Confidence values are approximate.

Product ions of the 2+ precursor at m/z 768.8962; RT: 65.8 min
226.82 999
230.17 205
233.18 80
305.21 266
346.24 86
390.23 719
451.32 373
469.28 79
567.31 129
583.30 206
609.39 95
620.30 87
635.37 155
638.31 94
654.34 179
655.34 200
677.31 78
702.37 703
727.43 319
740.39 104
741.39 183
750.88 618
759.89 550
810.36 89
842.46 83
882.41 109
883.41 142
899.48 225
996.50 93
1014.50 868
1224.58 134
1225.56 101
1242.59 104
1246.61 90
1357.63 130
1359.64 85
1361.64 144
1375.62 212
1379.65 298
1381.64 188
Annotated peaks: intact tag = 305.21, y1 = 451.32, b2-H2O = 620.30, b2 = 638.31, y3 = 727.43, precursor-H2O^2+ = 759.89, b4 = 810.36, y4 = 842.46, y5 = 899.48, y6-H2O = 996.50, y6 = 1014.50
Top candidate: (tmtpro)-W(diox)DGDFEK(tmtpro)
How sure: probable, 90%
Formula: C57[13C]14H103N11[15N]4O22
Calculated mass: 1535.7753 Da
Error: +1.6 ppm
Share of listed intensity explained: 32%
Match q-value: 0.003
From protein: Trigger factor (tig, Q6MH01)
Taxon: Bdellovibrio bacteriovorus
Observed mass: 1535.778 Da

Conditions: The protein sample was treated with trypsin for digestion. The data come from Orbitrap Fusion Lumos.